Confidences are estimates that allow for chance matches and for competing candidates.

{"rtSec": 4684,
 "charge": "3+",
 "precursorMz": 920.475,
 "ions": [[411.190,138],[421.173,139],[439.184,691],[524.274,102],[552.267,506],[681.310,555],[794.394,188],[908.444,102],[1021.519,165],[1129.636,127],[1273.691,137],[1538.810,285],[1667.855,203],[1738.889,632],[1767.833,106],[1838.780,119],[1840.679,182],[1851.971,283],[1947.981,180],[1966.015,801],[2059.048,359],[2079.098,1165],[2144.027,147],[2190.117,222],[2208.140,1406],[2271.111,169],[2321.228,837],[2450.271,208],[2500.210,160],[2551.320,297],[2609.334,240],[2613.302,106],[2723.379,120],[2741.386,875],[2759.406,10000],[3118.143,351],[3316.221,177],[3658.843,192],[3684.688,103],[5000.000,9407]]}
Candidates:
1) [-17.0265]-QPTELELNIAEHQGSHFTQIATALK [near certain]
Modified residues: cyclisation to pyroglutamate on the N-terminus | Molecular formula: C122H191N33O40 | Calculated monoisotopic mass: 2758.3926 Da | Explained intensity: 61% | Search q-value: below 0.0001 | Neutral mass: 2758.403 Da | Residues whose order the peaks leave open: Q1-P2, H12-Q13, G14-S15, F17-A23
Peaks accounted for: 1129.636 y_10, 1273.691 y_12, 1538.810 y_14, 1667.855 y_15, 1738.889 y_16, 1851.971 y_17, 1966.015 y_18, 2079.098 y_19, 2208.140 y_20, 2321.228 y_21, 2450.271 y_22, 2551.320 y_23, 439.184 b_4, 552.267 b_5, 681.310 b_6, 794.394 b_7, 908.444 b_8, 1021.519 b_9, 1767.833 b_16, 2500.210 b_23, 2613.302 b_24, 2190.117 y_20-H2O, 421.173 b_4-H2O, 411.190 a_4, 524.274 a_5, 2759.406 p

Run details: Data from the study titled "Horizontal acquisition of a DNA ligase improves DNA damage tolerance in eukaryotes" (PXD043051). The sample derives from Adineta vaga. The sample: material: whole animal soluble protein extract. The protease here was trypsin. The instrument in this experiment was timsTOF Pro.